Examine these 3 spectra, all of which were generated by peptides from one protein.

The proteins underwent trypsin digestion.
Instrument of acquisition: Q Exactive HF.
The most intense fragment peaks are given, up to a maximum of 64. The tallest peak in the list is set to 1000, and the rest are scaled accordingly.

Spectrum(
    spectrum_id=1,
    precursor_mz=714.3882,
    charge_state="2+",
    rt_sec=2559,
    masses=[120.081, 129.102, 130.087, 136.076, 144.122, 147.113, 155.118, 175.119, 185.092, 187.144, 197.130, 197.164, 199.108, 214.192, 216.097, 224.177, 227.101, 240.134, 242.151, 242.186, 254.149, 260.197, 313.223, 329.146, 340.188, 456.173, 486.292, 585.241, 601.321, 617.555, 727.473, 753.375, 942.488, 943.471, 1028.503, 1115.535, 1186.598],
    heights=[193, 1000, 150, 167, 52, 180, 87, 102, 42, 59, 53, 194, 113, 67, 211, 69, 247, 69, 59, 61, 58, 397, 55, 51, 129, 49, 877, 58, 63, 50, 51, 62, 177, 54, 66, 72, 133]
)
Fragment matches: 147.11 y1+, 260.20 y2+, 486.29 y4+, 601.32 y5+, 1186.60 y11+, 242.19 b2+, 313.22 b3+, 942.49 b9+, 129.10 y1-H2O+, 130.09 y1-NH3+, 224.18 b2-H2O+, 214.19 a2+, 340.19 int PEL
Best match: KIASANEIDPELK - secure, 99%

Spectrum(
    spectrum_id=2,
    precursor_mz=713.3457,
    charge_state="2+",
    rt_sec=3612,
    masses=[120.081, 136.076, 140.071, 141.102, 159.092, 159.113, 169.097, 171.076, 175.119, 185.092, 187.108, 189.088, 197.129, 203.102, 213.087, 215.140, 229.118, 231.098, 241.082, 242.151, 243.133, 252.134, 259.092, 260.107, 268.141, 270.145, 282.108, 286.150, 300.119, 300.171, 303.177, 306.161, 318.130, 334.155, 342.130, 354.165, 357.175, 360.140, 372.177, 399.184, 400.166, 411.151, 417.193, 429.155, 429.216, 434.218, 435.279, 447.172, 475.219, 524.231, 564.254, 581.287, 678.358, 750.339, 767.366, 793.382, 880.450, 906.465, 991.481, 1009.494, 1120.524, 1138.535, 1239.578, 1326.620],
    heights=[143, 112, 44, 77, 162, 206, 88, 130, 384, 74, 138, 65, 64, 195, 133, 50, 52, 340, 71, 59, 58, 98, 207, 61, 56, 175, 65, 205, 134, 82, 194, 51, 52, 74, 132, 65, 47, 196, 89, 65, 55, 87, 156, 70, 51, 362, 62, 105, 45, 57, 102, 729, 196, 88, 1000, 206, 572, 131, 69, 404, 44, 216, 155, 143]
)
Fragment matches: 175.12 y1+, 303.18 y2+, 434.22 y3+, 581.29 y4+, 767.37 y5+, 880.45 y6+, 1009.49 y7+, 1138.54 y8+, 1239.58 y9+, 1326.62 y10+, 187.11 b2+, 286.15 y2-NH3+, 750.34 y5-NH3+, 991.48 y7-H2O+, 1120.52 y8-H2O+, 169.10 b2-H2O+, 270.15 b3-H2O+, 399.18 b4-H2O+, 159.11 a2+, 171.08 int ST-H2O, 189.09 int ST, 203.10 int TE-CO, 213.09 int TE-H2O, 215.14 int EL-CO, 231.10 int TE, 241.08 int EE-H2O, 243.13 int EL, 259.09 int EE, 260.11 int MQ, 300.12 int STE-H2O, 300.17 int LW, 306.16 int WF-CO, 318.13 int STE, 334.16 int WF, 342.13 int TEE-H2O, 354.17 int EEL-H2O, 360.14 int TEE, 372.18 int EEL, 429.22 int ELW, 447.17 int STEE, 120.08 Imm-F, 159.09 Imm-W
Best match: VSTEELWFMQR - secure, 99%

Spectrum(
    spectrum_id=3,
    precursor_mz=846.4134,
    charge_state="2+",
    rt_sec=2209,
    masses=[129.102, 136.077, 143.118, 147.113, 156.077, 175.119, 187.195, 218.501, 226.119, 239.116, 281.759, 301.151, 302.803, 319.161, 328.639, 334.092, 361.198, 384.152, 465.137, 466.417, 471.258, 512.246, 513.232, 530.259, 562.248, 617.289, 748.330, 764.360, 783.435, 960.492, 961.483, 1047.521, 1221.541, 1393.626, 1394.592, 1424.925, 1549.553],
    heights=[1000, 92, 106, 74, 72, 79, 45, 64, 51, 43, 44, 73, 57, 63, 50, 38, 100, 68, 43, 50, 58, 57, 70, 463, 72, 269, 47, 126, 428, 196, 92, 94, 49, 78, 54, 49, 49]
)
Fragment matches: 147.11 y1+, 319.16 y3+, 530.26 y5+, 617.29 y6+, 764.36 y7+, 960.49 y9+, 1047.52 y10+, 1393.63 y14+, 471.26 b5+, 129.10 y1-H2O+, 301.15 y3-H2O+, 512.25 y5-H2O+, 513.23 y5-NH3+, 143.12 a2+, 384.15 int PNGD
Best match: GIKGDSSSPVFSPNGDK - secure, 99%

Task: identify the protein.
Dipeptidyl-peptidase 5 (AFUA_2G09030, P0C959, Aspergillus fumigatus).

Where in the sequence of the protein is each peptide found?
GIKGDSSSPVFSPNGDK (285-301), KIASANEIDPELK (423-435), VSTEELWFMQR (594-604).

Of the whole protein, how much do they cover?
Coverage 6% (41/721 residues).